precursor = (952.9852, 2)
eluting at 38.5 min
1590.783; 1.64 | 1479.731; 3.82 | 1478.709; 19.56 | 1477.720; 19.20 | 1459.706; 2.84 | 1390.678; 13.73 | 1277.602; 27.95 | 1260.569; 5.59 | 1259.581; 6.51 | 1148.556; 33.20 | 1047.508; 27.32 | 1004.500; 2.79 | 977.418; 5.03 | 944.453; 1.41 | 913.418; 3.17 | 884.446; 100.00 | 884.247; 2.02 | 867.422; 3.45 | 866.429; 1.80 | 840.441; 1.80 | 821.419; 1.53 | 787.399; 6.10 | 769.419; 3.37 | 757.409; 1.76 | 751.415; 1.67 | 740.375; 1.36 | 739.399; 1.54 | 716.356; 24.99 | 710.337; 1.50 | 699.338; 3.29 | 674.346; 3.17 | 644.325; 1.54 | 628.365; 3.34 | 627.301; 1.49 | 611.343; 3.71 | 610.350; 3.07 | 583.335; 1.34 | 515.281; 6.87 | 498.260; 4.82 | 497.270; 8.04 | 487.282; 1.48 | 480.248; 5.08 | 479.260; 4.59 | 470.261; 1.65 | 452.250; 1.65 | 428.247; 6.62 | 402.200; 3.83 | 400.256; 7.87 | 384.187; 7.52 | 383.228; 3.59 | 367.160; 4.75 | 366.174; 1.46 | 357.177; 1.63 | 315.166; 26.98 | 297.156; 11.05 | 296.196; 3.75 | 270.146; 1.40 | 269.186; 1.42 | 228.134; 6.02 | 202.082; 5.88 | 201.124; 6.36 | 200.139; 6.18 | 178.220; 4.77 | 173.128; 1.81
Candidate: LSNLSLETYPAPRESLD
Confidence: high, 99%
Other contenders: n/a
Mods: none
Molecular formula: C83H133N21O30
Theoretical neutral mass: 1903.9527 Da
Error: +1.6 ppm
Explained intensity: 86%
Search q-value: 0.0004
Cleavage: one end was not made by the enzyme
Order not shown by the fragments: L1-S2, P12-D17
Annotation: y(6) (716.356); y(7) (787.399); y(8) (884.446); y(9) (1047.508); y(10) (1148.556); y(11) (1277.602); y(12) (1390.678); y(13) (1477.720); y(14) (1590.783); b(2) (201.124); b(3) (315.166); b(4) (428.247); b(5) (515.281); b(6) (628.365); b(7) (757.409); y(6)-NH3 (699.338); y(8)-H2O (866.429); y(8)-NH3 (867.422); y(11)-H2O (1259.581); y(11)-NH3 (1260.569); y(13)-H2O (1459.706); b(3)-H2O (297.156); b(5)-H2O (497.270); b(5)-NH3 (498.260); b(6)-H2O (610.350); b(6)-NH3 (611.343); b(7)-H2O (739.399); b(7)-NH3 (740.375); b(8)-H2O (840.441); b(9)-NH3 (1004.500); a(2) (173.128); a(4) (400.256); a(5) (487.282); int NL-CO (200.139); int SN (202.082); int NL (228.134); int SNLS (402.200); y(13) iso1 (1478.709); y(13) iso2 (1479.731)

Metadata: Experimental condition: run type: standard; material: synthetic tryptic peptide pool. Recorded with HCD fragmentation (instrument: Orbitrap Fusion ETD). These are synthetic peptides, not a digest.